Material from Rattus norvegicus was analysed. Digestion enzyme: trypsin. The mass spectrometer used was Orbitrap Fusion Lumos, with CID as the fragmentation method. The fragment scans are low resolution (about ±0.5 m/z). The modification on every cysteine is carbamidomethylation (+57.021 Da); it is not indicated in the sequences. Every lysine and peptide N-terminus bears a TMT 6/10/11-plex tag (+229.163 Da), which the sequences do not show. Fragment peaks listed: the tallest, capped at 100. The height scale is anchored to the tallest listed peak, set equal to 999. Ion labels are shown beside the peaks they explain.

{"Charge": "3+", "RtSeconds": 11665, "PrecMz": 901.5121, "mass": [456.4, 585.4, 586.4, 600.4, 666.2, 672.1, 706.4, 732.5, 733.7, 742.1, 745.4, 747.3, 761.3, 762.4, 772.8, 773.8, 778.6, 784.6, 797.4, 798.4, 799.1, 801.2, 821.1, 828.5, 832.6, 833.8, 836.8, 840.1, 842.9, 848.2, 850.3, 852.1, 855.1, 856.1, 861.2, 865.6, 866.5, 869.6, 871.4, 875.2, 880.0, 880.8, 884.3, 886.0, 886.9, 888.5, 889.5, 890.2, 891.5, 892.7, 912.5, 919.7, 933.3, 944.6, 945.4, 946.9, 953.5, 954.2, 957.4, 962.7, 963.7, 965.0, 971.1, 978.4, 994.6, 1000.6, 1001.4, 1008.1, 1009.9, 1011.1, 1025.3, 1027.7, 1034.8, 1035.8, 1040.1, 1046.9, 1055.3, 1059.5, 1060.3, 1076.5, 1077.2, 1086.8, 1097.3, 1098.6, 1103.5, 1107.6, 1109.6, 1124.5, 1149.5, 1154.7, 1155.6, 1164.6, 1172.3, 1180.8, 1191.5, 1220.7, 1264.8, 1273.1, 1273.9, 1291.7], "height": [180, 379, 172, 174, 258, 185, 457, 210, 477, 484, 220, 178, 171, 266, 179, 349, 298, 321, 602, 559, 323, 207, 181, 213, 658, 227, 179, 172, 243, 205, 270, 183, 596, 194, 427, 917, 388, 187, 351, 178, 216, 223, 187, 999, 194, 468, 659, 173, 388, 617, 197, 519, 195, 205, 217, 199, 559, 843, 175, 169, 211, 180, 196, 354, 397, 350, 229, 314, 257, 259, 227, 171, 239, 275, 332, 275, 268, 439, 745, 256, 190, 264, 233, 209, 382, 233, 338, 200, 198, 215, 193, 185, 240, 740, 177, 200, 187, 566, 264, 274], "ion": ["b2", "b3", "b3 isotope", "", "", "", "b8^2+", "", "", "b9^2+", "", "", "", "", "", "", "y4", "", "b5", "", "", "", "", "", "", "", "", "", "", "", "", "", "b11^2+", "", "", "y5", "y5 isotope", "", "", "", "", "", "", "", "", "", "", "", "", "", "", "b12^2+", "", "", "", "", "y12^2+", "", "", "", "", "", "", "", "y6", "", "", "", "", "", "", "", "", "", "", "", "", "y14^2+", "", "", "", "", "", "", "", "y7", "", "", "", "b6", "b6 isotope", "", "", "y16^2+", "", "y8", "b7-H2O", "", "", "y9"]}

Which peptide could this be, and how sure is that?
{"ILEPDKQEALIESLCEK": "very strong"}

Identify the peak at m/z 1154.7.
The ion observed at m/z 1154.7 is b6. It represents the first 6 residues (ILEPDK), charge 1+.

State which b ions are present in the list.
b2, b3, b5, b6, b8, b9, b11 and b12.

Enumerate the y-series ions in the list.
y4, y5, y6, y7, y8, y9, y12, y14 and y16.

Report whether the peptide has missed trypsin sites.
The number of missed sites is 1: after K6.